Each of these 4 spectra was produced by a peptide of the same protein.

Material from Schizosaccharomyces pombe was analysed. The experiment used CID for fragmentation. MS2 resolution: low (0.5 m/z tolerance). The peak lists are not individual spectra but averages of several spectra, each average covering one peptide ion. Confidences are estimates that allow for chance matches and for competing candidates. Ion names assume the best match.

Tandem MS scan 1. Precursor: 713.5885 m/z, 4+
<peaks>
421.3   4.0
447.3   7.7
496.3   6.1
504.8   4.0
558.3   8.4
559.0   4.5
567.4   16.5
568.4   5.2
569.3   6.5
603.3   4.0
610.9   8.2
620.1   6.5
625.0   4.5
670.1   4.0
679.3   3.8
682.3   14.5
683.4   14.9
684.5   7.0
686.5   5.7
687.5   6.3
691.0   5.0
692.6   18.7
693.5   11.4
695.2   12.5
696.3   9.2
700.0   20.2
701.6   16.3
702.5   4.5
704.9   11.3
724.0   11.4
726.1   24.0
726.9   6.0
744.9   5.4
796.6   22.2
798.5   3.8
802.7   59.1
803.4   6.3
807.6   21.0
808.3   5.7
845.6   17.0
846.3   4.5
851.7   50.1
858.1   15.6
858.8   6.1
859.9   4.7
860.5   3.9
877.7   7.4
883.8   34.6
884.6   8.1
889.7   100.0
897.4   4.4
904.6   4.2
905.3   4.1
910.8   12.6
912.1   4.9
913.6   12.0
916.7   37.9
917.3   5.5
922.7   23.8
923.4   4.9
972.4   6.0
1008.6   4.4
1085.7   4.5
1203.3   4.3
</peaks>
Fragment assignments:
- y22^3, 889.7
- b14^2 or y20^3, 802.7
- y21^3, 851.7
- y22-H2O^3, 883.8
- y12^2, 726.1
- y15^2, 922.7
- y6 or b7, 796.6
- y13^2, 807.6
- b12-H2O^2, 692.6
- y9^2, 567.4
- b12^2, 701.6
- y14^2, 858.1
- y5, 683.4
- y23^3 or y15-H2O^2, 913.6
- b19^3, 724.0
- b4, 447.3
- y5 13C, 684.5
- b9, 1008.6
- y20^2, 1203.3
- y3, 421.3
Ranking:
1. NANFPDHLVETYSDDVHTLFDVFR, probability 99%

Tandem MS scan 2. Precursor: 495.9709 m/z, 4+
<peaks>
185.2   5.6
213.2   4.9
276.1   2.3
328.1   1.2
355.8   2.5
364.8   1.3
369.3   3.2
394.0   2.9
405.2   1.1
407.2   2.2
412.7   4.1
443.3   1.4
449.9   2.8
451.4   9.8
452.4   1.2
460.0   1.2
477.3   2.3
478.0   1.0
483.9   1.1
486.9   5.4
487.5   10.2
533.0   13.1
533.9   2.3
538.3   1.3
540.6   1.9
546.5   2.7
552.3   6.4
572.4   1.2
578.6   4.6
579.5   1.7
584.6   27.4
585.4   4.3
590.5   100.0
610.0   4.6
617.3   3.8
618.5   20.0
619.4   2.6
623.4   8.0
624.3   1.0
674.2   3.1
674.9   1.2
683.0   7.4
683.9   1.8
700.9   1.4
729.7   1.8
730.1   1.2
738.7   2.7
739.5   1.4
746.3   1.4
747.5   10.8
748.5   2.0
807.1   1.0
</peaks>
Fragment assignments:
- y15-H2O^3 or y15-NH3^3, 584.6
- y11^2, 618.5
- y9^2, 533.0
- y13^2, 747.5
- y8^2, 451.4
- y16^3, 623.4
- y12^2, 683.0
- b2, 213.2
- b5, 617.3
- y3, 369.3
Ranking:
1. LVDC[Carbamidomethyl]EEGNYNSHGHPPR, probability 99%

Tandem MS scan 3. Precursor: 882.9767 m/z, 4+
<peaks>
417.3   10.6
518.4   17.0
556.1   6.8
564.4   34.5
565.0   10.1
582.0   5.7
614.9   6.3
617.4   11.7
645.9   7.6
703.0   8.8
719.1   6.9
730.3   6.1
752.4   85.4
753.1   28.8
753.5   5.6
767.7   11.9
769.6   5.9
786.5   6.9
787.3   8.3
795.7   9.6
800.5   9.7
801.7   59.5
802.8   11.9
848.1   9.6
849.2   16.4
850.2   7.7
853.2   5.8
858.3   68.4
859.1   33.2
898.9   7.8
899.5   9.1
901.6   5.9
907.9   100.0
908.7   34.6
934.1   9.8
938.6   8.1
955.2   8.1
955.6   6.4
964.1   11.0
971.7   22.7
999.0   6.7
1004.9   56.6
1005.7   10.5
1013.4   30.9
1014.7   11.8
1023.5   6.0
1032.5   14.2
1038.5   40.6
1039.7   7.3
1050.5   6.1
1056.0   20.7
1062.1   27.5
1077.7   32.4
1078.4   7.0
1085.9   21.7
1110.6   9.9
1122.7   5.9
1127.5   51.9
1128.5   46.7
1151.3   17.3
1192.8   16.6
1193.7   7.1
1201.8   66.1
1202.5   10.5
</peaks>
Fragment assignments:
- b16^2 or y17^2, 907.9
- b13^2, 752.4
- y16^2, 858.3
- b21^2, 1201.8
- b21^3 or b14^2, 801.7
- y11, 1127.5
- y11 13C, 1128.5
- b28^3, 1038.5
- y11^2, 564.4
- b19^2, 1077.7
- b18^2 or y19^2, 1013.4
- b29^3, 1062.1
- b26^3, 971.7
- b30^3, 1085.9
- b20^2, 1151.3
- y5, 518.4
- b21-H2O^2, 1192.8
- b9-NH3 or b28-H2O^3, 1032.5
- y6, 617.4
- y18^2, 964.1
- y4, 417.3
- y11-NH3, 1110.6
- b25^3, 934.1
- b12^2, 703.0
- y8, 787.3
- y18-H2O^2, 955.2
- b11^2, 645.9
- y12^2, 614.9
- y7, 730.3
- y9, 901.6
- y8-H2O, 769.6
- b10^2, 582.0
Ranking:
1. SHHFANIELIQNVVLVPIEFTPENGLVTAAQK, probability 99%

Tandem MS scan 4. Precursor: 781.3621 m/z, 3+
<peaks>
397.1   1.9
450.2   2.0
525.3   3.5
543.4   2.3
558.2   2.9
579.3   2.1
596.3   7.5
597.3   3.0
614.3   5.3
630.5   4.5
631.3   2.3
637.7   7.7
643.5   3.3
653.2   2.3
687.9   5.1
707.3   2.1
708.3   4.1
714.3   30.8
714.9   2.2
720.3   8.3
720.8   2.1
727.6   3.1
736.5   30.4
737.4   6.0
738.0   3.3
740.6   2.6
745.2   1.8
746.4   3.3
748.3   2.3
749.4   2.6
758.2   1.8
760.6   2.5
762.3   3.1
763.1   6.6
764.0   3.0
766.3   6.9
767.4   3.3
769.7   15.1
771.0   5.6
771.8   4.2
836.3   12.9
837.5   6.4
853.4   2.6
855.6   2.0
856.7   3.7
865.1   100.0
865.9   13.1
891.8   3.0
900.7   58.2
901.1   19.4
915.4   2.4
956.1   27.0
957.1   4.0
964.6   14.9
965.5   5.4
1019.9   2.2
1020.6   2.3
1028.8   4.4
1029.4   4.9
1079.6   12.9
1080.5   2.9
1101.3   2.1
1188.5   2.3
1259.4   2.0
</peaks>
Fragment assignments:
- y15^2, 865.1
- y16^2, 900.7
- b14^2, 714.3
- y12^2, 736.5
- b15-H2O^2, 769.7
- y17^2, 964.6
- y14^2, 836.3
- y19^2, 1079.6
- y19^3, 720.3
- b6-H2O, 596.3
- b6, 614.3
- y11^2, 687.9
- y10^2, 630.5
- b5-H2O, 525.3
- y4, 558.2
- b9-H2O, 853.4
- y7, 915.4
- b5, 543.4
- y9, 1188.5
- y10, 1259.4
Ranking:
1. LATEQAGLSPDASWEEVC[Carbamidomethyl]HNK, probability 99%

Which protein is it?
Long-chain-fatty-acid--CoA ligase 1 (lcf1, O60135).

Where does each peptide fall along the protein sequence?
NANFPDHLVETYSDDVHTLFDVFR (21-44), LVDCEEGNYNSHGHPPR (467-483), LATEQAGLSPDASWEEVCHNK (589-609), SHHFANIELIQNVVLVPIEFTPENGLVTAAQK (625-656).

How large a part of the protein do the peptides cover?
That is 94 of 676 residues, so 14%.